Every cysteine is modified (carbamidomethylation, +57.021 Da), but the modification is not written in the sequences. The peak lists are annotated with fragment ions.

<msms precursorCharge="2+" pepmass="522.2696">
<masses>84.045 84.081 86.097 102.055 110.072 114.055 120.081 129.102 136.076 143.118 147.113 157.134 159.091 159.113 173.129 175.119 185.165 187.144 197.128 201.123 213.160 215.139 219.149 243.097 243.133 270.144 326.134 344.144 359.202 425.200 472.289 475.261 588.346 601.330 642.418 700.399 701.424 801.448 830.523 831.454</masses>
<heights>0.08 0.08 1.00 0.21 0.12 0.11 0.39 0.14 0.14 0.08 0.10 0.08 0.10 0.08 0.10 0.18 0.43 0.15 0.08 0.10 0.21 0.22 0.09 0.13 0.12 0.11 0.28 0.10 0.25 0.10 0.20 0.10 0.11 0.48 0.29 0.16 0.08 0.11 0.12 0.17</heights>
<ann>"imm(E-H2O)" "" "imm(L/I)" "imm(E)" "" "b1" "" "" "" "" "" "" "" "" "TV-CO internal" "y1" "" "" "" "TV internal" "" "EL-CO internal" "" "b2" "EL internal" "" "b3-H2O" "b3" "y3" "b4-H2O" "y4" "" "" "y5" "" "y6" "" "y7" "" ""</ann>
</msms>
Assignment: [Acetyl]-AETVELPSR 99%
Mods: acetylation on the N-terminus; Molecular formula: C44H74N12O17; Calculated monoisotopic mass: 1042.5295 Da; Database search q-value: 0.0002; Precursor neutral mass: 1042.525 Da

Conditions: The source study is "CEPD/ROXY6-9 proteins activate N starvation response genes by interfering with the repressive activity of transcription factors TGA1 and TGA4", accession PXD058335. Organism of origin: Arabidopsis thaliana. Protease: trypsin. The instrument used was Q Exactive HF. Fragment m/z values are singly charged equivalents where a charge could be assigned, and as recorded otherwise.